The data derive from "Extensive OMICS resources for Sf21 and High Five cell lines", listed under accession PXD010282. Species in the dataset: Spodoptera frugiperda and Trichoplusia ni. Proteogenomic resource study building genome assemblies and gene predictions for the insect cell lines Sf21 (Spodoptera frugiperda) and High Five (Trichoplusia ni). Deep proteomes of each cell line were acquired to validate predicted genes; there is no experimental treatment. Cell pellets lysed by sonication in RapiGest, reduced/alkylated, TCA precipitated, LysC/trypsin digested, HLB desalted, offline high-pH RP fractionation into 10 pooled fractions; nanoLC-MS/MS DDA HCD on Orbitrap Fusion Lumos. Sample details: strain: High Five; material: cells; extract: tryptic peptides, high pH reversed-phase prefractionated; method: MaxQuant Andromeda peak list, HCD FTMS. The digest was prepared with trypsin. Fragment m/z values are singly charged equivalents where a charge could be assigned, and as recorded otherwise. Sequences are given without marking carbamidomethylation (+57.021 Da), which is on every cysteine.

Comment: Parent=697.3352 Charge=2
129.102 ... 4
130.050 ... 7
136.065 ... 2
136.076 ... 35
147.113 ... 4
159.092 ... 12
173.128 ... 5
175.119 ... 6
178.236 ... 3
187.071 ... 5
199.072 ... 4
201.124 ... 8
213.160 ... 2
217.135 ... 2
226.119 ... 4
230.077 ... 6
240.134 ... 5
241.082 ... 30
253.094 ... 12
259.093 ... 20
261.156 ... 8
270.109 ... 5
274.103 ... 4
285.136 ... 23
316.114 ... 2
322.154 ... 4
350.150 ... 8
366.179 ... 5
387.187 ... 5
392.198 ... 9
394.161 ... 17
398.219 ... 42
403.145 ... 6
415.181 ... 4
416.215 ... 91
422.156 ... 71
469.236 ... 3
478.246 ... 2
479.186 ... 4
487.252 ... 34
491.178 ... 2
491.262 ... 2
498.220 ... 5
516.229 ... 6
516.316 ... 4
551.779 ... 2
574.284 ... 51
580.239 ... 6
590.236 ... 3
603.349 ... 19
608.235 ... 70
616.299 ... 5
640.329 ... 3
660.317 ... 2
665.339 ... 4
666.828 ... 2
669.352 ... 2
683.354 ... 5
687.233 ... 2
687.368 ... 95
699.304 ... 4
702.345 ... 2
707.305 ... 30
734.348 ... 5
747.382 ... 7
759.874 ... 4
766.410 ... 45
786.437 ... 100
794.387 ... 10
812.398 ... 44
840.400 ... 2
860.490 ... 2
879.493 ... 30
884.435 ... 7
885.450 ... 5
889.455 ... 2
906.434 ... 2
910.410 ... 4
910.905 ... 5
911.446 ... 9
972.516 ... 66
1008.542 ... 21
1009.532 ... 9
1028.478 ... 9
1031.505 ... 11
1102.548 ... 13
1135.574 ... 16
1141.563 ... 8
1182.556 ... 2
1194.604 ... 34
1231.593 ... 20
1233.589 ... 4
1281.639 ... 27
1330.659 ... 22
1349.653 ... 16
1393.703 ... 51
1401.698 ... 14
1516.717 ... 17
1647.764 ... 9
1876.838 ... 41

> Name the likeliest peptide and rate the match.
[+42.0106]-SEYWVISAPGDK
Reliability: near certain

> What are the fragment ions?
786.437 y(8)
687.368 y(7)
416.215 y(4)
422.156 b(3)
608.235 b(4)
972.516 y(9)
574.284 y(6)
136.076 imm(Y)
487.252 y(5)
241.082 b(2)-H2O
707.305 b(5)
259.093 b(2)
394.161 a(3)
1135.574 y(10)
159.092 imm(W)
350.150 internal YW
201.124 internal IS
130.050 b(1)
580.239 a(4)
270.109 internal PGD
173.128 internal IS-CO
147.113 y(1)
226.119 internal APG
129.102 y(1)-H2O
322.154 internal YW-CO
213.160 internal VI
669.352 y(7)-H2O
478.246 y(9)-NH3(2+)

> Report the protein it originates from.
V-type proton ATPase subunit C (SFRICE_016799, A0A2H1WJA5, Spodoptera frugiperda), residues 13 to 24; the same sequence is also encoded elsewhere (other genes: 2).

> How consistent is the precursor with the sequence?
Calculation gives m/z 697.3353, hence an error of -0.2 ppm.

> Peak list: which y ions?
y1, y4, y5, y6, y7, y8, y9 and y10.

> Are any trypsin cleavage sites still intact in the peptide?
No, none.